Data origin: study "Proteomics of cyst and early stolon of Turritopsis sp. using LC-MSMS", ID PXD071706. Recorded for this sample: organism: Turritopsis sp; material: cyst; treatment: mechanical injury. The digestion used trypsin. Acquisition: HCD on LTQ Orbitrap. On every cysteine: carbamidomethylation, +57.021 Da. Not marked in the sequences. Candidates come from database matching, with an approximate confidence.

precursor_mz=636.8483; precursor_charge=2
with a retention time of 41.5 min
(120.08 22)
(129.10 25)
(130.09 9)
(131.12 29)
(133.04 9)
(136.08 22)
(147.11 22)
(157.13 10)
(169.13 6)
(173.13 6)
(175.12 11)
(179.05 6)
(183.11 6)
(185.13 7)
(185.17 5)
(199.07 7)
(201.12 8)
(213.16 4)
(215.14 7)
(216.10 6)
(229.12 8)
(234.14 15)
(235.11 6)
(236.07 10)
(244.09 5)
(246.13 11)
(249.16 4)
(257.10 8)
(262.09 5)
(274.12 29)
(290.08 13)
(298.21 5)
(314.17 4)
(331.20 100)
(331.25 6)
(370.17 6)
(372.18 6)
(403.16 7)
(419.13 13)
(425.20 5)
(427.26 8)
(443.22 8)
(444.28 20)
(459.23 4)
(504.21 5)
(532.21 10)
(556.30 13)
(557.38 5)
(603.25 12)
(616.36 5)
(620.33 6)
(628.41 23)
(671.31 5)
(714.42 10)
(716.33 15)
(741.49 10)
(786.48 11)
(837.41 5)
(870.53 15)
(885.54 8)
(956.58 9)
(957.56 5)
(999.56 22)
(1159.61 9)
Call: ICEEIAIIPSK (confidence 0.99)
Modified residues: only the fixed ones
Theoretical neutral mass: 1271.6795 Da
Mass error: +2.0 ppm
Intensity explained: 58%
Observed mass: 1271.682 Da
Residues the ladder does not order: none
Matched peaks:
(120.08 22) = n/a
(129.10 25) = y1-H2O
(130.09 9) = y1-NH3
(131.12 29) = n/a
(133.04 9) = immonium C(cam)
(136.08 22) = n/a
(147.11 22) = y1
(157.13 10) = internal IA-CO
(169.13 6) = n/a
(173.13 6) = n/a
(175.12 11) = n/a
(179.05 6) = n/a
(183.11 6) = n/a
(185.13 7) = internal IA
(185.17 5) = n/a
(199.07 7) = n/a
(201.12 8) = n/a
(213.16 4) = n/a
(215.14 7) = n/a
(216.10 6) = n/a
(229.12 8) = n/a
(234.14 15) = y2
(235.11 6) = n/a
(236.07 10) = n/a
(244.09 5) = n/a
(246.13 11) = a2
(249.16 4) = n/a
(257.10 8) = n/a
(262.09 5) = internal CE-CO
(274.12 29) = b2
(290.08 13) = internal CE
(298.21 5) = internal IAI
(314.17 4) = y3-NH3
(331.20 100) = y3
(331.25 6) = n/a
(370.17 6) = n/a
(372.18 6) = n/a
(403.16 7) = b3
(419.13 13) = internal CEE
(425.20 5) = n/a
(427.26 8) = y4-NH3
(443.22 8) = internal EEIA
(444.28 20) = y4
(459.23 4) = n/a
(504.21 5) = a4
(532.21 10) = b4
(556.30 13) = n/a
(557.38 5) = n/a
(603.25 12) = n/a
(616.36 5) = n/a
(620.33 6) = n/a
(628.41 23) = y6
(671.31 5) = n/a
(714.42 10) = n/a
(716.33 15) = b6
(741.49 10) = y7
(786.48 11) = n/a
(837.41 5) = n/a
(870.53 15) = y8
(885.54 8) = n/a
(956.58 9) = n/a
(957.56 5) = n/a
(999.56 22) = y9
(1159.61 9) = y10